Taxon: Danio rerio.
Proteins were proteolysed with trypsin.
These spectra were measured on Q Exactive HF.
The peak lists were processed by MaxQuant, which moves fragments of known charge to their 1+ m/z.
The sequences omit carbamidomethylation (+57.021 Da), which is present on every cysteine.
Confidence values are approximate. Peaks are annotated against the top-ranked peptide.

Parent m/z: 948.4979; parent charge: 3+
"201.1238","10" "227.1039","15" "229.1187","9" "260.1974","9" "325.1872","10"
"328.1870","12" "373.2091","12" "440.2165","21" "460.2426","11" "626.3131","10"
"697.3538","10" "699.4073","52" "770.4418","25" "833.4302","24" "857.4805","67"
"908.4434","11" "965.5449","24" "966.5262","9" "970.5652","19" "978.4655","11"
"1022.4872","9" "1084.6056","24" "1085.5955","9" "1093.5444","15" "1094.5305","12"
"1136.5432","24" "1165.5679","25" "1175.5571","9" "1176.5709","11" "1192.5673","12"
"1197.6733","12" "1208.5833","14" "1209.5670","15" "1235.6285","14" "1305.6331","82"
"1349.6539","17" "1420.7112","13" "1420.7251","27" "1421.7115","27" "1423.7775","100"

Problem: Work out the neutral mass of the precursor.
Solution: 2842.472 Da, where the mass equals 3 times (m/z − 1.00728).

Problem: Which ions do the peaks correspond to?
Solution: internal LS 201.1238; internal PE 227.1039; internal DL 229.1187; y2 260.1974; internal PNL 325.1872; internal LDV 328.1870; internal PNLD 440.2165; b6 626.3131; b7 697.3538; y6 699.4073; y7 770.4418; y8 857.4805; b9 908.4434; y9 970.5652; y10 1084.6056; b11 1136.5432; y11 1197.6733; b12 1235.6285; b13 1349.6539; b14 1420.7112; y13 1423.7775

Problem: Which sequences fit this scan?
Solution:
  GKPDLDAPNLDVNAPELNLSAPNLDIK, probability 99%

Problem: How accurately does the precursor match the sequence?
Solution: The m/z should be 948.4977 in theory, so the error is +0.2 ppm.

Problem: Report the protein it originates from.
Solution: Neuroblast differentiation-associated protein AHNAK (si:ch211-125o16.4, A0A8M2B557), residues 891 to 917.

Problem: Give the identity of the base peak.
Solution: The ion observed at m/z 1423.7775 is y13. It represents the last 13 residues (PELNLSAPNLDIK), charge 1+.

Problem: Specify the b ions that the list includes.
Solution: b6, b7, b9, b11, b12, b13 and b14.